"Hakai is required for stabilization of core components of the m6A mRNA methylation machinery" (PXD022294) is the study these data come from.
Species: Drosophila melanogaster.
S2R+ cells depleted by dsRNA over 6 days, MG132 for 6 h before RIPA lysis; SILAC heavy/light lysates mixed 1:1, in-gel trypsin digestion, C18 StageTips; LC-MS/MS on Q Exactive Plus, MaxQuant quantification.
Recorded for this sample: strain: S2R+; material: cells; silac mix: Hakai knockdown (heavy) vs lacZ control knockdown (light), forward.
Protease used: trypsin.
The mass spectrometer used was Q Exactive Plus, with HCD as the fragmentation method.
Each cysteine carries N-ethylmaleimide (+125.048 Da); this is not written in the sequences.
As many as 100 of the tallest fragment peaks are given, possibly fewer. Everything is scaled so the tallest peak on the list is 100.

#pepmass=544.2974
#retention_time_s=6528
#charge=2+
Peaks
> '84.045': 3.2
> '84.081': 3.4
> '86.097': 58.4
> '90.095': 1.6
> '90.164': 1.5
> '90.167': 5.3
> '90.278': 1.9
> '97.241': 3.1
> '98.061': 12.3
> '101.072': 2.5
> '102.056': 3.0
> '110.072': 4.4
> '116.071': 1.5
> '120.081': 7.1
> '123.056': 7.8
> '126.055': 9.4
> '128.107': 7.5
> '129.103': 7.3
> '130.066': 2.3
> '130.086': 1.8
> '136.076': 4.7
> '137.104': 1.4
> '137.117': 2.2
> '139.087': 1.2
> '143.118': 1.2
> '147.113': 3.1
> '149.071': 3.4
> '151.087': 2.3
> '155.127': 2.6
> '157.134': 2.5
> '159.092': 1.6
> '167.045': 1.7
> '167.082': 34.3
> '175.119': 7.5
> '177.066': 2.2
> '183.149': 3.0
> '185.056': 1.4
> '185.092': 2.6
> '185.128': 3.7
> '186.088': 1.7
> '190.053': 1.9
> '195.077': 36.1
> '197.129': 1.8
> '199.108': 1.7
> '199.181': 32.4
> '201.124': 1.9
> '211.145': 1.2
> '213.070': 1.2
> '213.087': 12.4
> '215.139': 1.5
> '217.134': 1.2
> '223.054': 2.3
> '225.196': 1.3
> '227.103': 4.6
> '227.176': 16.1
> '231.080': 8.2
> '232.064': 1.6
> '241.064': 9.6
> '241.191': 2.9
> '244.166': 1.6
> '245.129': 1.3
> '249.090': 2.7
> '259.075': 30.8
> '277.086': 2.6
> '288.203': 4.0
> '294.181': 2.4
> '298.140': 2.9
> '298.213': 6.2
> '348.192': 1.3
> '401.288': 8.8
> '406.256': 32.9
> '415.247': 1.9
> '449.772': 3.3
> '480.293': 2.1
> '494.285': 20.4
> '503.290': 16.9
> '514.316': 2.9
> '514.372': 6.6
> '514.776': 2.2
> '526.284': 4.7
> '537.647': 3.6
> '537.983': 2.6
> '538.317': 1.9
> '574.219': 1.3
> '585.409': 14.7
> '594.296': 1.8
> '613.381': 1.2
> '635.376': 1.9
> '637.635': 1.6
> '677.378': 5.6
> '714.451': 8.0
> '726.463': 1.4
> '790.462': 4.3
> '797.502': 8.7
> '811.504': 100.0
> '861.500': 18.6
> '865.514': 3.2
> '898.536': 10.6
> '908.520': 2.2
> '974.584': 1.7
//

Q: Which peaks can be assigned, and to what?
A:
- y7, 811.504
- imm(L/I), 86.097
- internal-SP-H2O, 167.082
- y7 2+, 406.256
- internal-IL-CO, 199.181
- b2-H2O, 259.075
- internal-IL, 227.176
- y5, 585.409
- b2-CH4SO, 213.087
- y8, 898.536
- y3, 401.288
- y6, 714.451
- y1, 175.119
- y4, 514.372
- internal-AIL, 298.213
- internal-PE, 227.103
- y2, 288.203
- internal-AI, 185.128
- y8 2+, 449.772
- imm(E-H2O), 84.045
- imm(E), 102.056
- internal-PEA, 298.140
- a2, 249.090
- b2, 277.086
- internal-SP, 185.092
- internal-AI-CO, 157.134
- b1, 190.053
- internal-PE-CO, 199.108
- b5, 574.219

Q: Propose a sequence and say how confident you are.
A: {"[+42.0106]-M[+15.9949]SPEAILLR": "fairly high"}

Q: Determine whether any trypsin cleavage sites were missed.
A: No, none.

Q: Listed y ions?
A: y1, y2, y3, y4, y5, y6, y7 and y8.